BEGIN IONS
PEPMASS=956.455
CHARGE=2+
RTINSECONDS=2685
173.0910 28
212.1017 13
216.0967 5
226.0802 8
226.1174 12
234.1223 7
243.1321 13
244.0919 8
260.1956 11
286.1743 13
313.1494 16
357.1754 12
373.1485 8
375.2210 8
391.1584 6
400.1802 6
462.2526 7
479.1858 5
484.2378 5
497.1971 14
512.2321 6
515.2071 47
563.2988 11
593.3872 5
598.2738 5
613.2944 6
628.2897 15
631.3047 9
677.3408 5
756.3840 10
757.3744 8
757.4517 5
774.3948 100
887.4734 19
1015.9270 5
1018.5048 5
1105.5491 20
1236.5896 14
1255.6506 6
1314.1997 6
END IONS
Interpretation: TALENFMSMLPNTSDIK, 99%
Mods: none
Formula: C82H134N20O28S2
Cleavages seen: 11 of 16
Precursor neutral mass: 1910.895 Da
Order not shown by the fragments: T1-A2, E4-F6, S8-M9, I16-K17
Fragment ions: 173.0910: b2+ | 212.1017: int PN | 216.0967: int NT | 226.0802: int EN-H2O | 243.1321: int LE | 244.0919: int EN | 260.1956: y2+ | 286.1743: b3+ | 313.1494: int PNT | 357.1754: int LEN | 373.1485: int ENF-H2O | 375.2210: y3+ | 391.1584: int ENF | 400.1802: int PNTS | 462.2526: y4+ | 512.2321: b5-NH3+ | 515.2071: int PNTSD | 563.2988: y5+ | 628.2897: int PNTSDI | 677.3408: y6+ | 756.3840: y7-H2O+ | 757.3744: y7-NH3+ | 774.3948: y7+ | 887.4734: y8+ | 1105.5491: y10+ | 1236.5896: y11+

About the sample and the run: Sample from Flavobacterium johnsoniae UW101. Recorded for this sample: strain: UW101; material: soluble fraction; extract: SDS-PAGE gel bands, trypsin digest. Peptides were produced with trypsin as the protease. MS instrument: Orbitrap Fusion Lumos.